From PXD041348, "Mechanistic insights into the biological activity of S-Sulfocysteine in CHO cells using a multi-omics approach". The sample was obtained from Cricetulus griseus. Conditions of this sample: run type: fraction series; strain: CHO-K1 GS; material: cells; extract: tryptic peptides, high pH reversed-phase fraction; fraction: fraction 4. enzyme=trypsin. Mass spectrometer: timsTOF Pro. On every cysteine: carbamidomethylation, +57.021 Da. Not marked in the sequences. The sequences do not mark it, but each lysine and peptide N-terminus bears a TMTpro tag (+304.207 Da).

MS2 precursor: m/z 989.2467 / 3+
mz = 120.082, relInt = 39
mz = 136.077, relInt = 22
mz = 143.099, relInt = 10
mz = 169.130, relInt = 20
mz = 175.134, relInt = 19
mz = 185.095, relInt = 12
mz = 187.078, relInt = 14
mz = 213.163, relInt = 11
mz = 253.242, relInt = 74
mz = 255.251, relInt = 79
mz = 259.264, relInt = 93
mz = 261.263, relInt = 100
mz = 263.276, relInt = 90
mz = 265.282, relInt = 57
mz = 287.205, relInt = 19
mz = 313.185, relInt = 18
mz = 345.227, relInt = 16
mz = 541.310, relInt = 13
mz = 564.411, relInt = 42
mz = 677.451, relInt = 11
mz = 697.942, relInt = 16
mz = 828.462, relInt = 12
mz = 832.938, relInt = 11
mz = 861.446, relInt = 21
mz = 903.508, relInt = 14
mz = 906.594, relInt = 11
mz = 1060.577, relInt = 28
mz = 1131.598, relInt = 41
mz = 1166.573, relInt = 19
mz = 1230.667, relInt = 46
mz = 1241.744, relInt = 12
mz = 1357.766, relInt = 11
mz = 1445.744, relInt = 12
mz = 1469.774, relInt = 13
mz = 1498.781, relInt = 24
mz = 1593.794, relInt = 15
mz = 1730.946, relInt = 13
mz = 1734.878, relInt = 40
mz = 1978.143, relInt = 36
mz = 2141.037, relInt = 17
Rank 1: VEADAAQAAVQSAFAVLLTQLIK
Assignment confidence: very likely
Elemental formula: C122[13C]14H227N29[15N]4O39
Calculated mass: 2964.7145 Da
Error: +1.3 ppm
Intensity explained: 24%
Observed mass: 2964.718 Da
Residues the ladder does not order: V1-A8, Q11-S12, A13-A15, V16-L18, T19-L21, I22-K23
Fragment matches:
mz = 120.082, relInt = 39, ion = imm F
mz = 136.077, relInt = 22, ion = unassigned
mz = 143.099, relInt = 10, ion = unassigned
mz = 169.130, relInt = 20, ion = unassigned
mz = 175.134, relInt = 19, ion = unassigned
mz = 185.095, relInt = 12, ion = unassigned
mz = 187.078, relInt = 14, ion = unassigned
mz = 213.163, relInt = 11, ion = unassigned
mz = 253.242, relInt = 74, ion = unassigned
mz = 255.251, relInt = 79, ion = unassigned
mz = 259.264, relInt = 93, ion = unassigned
mz = 261.263, relInt = 100, ion = unassigned
mz = 263.276, relInt = 90, ion = unassigned
mz = 265.282, relInt = 57, ion = unassigned
mz = 287.205, relInt = 19, ion = unassigned
mz = 313.185, relInt = 18, ion = unassigned
mz = 345.227, relInt = 16, ion = unassigned
mz = 541.310, relInt = 13, ion = unassigned
mz = 564.411, relInt = 42, ion = y2
mz = 677.451, relInt = 11, ion = unassigned
mz = 697.942, relInt = 16, ion = unassigned
mz = 828.462, relInt = 12, ion = unassigned
mz = 832.938, relInt = 11, ion = unassigned
mz = 861.446, relInt = 21, ion = unassigned
mz = 903.508, relInt = 14, ion = unassigned
mz = 906.594, relInt = 11, ion = y5
mz = 1060.577, relInt = 28, ion = b8
mz = 1131.598, relInt = 41, ion = b9
mz = 1166.573, relInt = 19, ion = unassigned
mz = 1230.667, relInt = 46, ion = b10
mz = 1241.744, relInt = 12, ion = unassigned
mz = 1357.766, relInt = 11, ion = unassigned
mz = 1445.744, relInt = 12, ion = b12
mz = 1469.774, relInt = 13, ion = unassigned
mz = 1498.781, relInt = 24, ion = b13-H2O
mz = 1593.794, relInt = 15, ion = unassigned
mz = 1730.946, relInt = 13, ion = unassigned
mz = 1734.878, relInt = 40, ion = b15
mz = 1978.143, relInt = 36, ion = unassigned
mz = 2141.037, relInt = 17, ion = unassigned